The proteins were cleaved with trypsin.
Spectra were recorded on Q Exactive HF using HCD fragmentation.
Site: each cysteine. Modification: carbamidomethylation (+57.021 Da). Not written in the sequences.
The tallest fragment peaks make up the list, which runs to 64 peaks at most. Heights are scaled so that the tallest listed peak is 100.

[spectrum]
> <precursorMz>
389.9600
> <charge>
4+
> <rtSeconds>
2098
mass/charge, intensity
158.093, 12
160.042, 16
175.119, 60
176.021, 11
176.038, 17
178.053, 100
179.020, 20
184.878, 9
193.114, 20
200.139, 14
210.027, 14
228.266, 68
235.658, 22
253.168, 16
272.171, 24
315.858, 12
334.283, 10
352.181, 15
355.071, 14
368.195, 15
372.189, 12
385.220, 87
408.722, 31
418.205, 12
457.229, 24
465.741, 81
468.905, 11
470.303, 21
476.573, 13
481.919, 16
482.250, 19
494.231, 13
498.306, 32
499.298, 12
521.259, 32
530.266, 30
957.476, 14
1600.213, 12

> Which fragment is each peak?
{"y1 +R": 175.119, "y3 +NE": 418.205, "y5 2+ +RE": 352.181, "y6 2+ +L": 408.722, "y7 2+ +N": 465.741, "y8 2+ +E": 530.266, "y11 3+ +RDL": 481.919, "b3 +IRD": 385.220, "b3 2+": 193.114, "b4 +L": 498.306, "y1-NH3": 158.093, "y7-NH3 2+": 457.229, "y8-H2O 2+": 521.259, "b2-NH3": 253.168, "b3-NH3": 368.195, "y11 3+ iso1": 482.250}

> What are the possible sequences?
IRDLENLRENER (high)

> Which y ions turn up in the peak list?
y1, y3, y5, y6, y7, y8 and y11.

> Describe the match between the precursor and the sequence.
Calculated m/z: 389.9589; error: +2.7 ppm.

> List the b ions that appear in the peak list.
b3 and b4.

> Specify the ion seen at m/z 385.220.
That's b3 at m/z 385.220, in other words the first 3 residues (IRD), charge 1+.